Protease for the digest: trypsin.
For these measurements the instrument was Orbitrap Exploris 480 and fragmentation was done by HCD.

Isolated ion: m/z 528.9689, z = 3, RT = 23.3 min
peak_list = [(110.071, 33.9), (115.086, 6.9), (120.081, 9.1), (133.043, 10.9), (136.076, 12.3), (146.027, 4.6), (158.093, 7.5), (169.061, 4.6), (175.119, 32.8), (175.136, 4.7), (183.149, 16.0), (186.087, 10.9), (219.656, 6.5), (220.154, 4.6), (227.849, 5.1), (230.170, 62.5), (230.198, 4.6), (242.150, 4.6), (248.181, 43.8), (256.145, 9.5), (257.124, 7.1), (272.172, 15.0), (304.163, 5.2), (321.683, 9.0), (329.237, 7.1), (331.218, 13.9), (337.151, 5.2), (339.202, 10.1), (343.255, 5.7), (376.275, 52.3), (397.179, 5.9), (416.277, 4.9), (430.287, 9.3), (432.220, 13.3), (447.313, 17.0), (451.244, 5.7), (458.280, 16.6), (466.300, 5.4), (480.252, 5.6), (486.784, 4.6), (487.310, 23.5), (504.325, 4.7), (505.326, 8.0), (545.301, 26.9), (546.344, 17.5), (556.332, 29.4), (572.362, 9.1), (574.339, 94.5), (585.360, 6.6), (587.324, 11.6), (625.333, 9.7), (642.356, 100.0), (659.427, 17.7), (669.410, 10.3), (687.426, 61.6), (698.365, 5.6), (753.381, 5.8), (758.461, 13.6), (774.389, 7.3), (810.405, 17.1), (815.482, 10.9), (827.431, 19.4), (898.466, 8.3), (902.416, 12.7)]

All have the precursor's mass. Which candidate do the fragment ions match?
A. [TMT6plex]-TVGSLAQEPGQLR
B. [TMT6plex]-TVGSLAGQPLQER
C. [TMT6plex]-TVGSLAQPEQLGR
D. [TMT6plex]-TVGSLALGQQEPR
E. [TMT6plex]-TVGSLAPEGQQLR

Answer: B, [TMT6plex]-TVGSLAGQPLQER. Number of matched b and y ions: 9 for A, 15 for B, 9 for C, 10 for D and 9 for E.

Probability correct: 0.99
Marked peaks: 175.12 y1, 304.16 y2, 432.22 y3, 545.30 y4, 642.36 y5, 321.68 y5^2+, 827.43 y7, 898.47 y8, 331.22 b1, 430.29 b2, 487.31 b3, 574.34 b4, 687.43 b5, 758.46 b6, 815.48 b7, 158.09 y1-NH3, 625.33 y5-NH3, 753.38 y6-NH3, 810.41 y7-NH3, 556.33 b4-H2O, 669.41 b5-H2O, 546.34 a4, 659.43 a5, 186.09 internal-GQ, 242.15 internal-LQ, 257.12 internal-AGQ, 339.20 internal-QPL, 230.17 whole tag